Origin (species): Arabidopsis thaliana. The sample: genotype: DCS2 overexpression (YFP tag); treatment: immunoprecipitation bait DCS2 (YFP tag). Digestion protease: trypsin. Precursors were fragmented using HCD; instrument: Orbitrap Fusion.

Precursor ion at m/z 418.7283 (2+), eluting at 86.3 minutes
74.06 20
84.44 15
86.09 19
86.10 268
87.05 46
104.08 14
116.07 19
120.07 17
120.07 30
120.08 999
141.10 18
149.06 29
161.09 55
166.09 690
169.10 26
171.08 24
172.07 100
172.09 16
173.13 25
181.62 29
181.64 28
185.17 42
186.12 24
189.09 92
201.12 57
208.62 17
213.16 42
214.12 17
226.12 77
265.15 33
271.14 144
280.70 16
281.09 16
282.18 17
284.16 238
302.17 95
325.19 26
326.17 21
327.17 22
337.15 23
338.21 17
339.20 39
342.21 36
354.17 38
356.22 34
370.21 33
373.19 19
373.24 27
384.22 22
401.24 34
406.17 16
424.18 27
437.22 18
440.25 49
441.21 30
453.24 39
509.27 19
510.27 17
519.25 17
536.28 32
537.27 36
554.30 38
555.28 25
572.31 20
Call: NVGVTTVF
Chance of being right: 0.95
Chemical formula: C38H61N9O12; Monoisotopic mass: 835.4440 Da; Precursor error: -2.3 ppm; Backbone bonds with an ion: 5 of 7; Residues the ladder does not order: N1-V2
What each peak is:
  166.09 y(1)
  265.15 y(2)
  214.12 b(2)
  271.14 b(3)
  370.21 b(4)
  572.31 b(6)
  554.30 b(6)-H2O
  555.28 b(6)-NH3
  87.05 a(1)
  186.12 a(2)
  342.21 a(4)
  173.13 internal VT-CO
  201.12 internal VT
  284.16 internal VTT-H2O
  302.17 internal VTT
  401.24 internal VTTV
  74.06 imm. T
  120.08 imm. F